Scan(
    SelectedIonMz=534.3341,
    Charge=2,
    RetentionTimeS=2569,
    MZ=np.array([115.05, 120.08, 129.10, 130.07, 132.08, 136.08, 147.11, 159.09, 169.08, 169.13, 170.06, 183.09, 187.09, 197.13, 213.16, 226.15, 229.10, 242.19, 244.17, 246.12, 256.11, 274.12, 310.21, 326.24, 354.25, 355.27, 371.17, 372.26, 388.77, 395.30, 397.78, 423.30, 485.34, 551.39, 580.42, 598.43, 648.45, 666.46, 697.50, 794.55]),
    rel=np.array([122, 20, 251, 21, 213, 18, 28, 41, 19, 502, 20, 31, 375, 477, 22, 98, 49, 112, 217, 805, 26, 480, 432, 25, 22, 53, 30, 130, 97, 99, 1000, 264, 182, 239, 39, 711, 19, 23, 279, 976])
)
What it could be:
#1 SWPVILKPK: 0.99
Modifications: none; Formula: C53H86N12O11; Explained intensity: 87%; Bonds covered: 7 of 8; Protein match: Signal-transducing adaptor protein 2 (STAP2, Q9UGK3); Location: 331-339; Taxon: Homo sapiens
Peak identities: y7^2 at 397.78 | y7 at 794.55 | a2 at 246.12 | y5 at 598.43 | int PV-CO at 169.13 | b2 at 274.12 | int PV at 197.13 | int PVI at 310.21 | y6 at 697.50 | int PVIL at 423.30 | y1-H2O at 129.10 | int PVILK at 551.39 | y2 at 244.17 | y4 at 485.34 | y3 at 372.26 | int LK at 242.19 | y2-H2O at 226.15 | int ILK at 355.27 | immonium W at 159.09 | b3 at 371.17 | y1 at 147.11 | b2-H2O at 256.11 | int VIL at 326.24 | y3-H2O at 354.25 | int VI at 213.16 | int PVILKP at 648.45

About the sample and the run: organism=Homo sapiens. The data were collected using HCD fragmentation.